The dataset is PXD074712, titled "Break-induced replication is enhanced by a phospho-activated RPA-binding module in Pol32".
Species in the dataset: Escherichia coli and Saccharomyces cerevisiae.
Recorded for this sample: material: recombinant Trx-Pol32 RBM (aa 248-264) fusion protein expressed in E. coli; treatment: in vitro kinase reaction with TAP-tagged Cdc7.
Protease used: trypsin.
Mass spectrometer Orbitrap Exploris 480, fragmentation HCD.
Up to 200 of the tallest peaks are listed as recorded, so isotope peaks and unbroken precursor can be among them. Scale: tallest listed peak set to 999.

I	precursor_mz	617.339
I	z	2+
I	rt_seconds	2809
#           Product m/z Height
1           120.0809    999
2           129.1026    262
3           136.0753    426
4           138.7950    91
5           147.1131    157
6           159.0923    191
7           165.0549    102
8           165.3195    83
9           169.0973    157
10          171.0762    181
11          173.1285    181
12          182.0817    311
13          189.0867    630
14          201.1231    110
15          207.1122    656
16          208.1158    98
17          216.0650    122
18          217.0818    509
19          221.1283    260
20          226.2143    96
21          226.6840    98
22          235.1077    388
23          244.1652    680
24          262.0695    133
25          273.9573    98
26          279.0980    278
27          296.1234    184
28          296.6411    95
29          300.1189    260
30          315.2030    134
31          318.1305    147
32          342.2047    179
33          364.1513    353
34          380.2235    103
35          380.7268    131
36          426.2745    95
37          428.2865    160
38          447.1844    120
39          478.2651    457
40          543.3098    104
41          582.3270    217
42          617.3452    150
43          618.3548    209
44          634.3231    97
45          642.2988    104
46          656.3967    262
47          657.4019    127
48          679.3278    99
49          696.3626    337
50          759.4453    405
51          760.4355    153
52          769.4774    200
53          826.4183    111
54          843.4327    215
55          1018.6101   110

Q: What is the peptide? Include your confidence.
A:
1) SETFILDLAPK | 99%

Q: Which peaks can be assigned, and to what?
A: 147.1131 (y1); 244.1652 (y2); 315.2030 (y3); 428.2865 (y4); 543.3098 (y5); 656.3967 (y6); 769.4774 (y7); 217.0818 (b2); 318.1305 (b3); 129.1026 (y1-H2O); 300.1189 (b3-H2O); 447.1844 (b4-H2O); 189.0867 (a2); 342.2047 (int(ILD)); 120.0809 (imm F); 657.4019 (y6 isotope)

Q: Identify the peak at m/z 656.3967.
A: The peak at m/z 656.3967 is the ion y6, which here means the last 6 residues (LDLAPK), charge 1+.

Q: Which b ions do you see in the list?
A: b2 and b3.

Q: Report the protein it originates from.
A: Uncharacterized ABC transporter ATP-binding protein YadG (yadG, P36879, Escherichia coli), residues 229 to 239.

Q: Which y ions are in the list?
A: y1, y2, y3, y4, y5, y6 and y7.